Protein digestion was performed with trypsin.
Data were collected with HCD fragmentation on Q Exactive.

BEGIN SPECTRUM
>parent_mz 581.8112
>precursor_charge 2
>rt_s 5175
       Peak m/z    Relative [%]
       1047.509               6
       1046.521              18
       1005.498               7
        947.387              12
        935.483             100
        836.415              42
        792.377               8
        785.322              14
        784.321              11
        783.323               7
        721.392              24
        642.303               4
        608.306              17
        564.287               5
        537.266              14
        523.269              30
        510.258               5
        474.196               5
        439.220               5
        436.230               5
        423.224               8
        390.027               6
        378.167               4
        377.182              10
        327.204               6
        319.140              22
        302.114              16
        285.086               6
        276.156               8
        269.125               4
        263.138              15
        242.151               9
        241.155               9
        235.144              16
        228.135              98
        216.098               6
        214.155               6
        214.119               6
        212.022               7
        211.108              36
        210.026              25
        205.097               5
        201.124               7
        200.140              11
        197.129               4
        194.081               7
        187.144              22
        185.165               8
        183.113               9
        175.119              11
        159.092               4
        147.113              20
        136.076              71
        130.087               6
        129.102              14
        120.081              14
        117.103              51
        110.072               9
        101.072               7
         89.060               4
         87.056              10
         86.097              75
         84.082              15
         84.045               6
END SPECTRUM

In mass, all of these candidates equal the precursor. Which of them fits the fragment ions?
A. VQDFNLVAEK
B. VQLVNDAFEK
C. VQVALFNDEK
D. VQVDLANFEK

D = VQVDLANFEK. The matched b and y ions number 4 for A, 5 for B, 6 for C and 10 for D.

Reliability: 0.99
Fragment assignments: [(84.045, "imm. E-18"), (84.082, "imm. K-17"), (86.097, "imm. L/I"), (87.056, "imm. N"), (101.072, "imm. Q"), (120.081, "imm. F"), (129.102, "y1-18"), (130.087, "y1-17"), (147.113, "y1"), (200.140, "a2"), (211.108, "b2-17"), (228.135, "b2"), (276.156, "y2"), (327.204, "b3"), (423.224, "y3"), (523.269, "y9-18^2"), (537.266, "y4"), (608.306, "y5"), (721.392, "y6"), (836.415, "y7"), (935.483, "y8"), (1046.521, "y9-17")]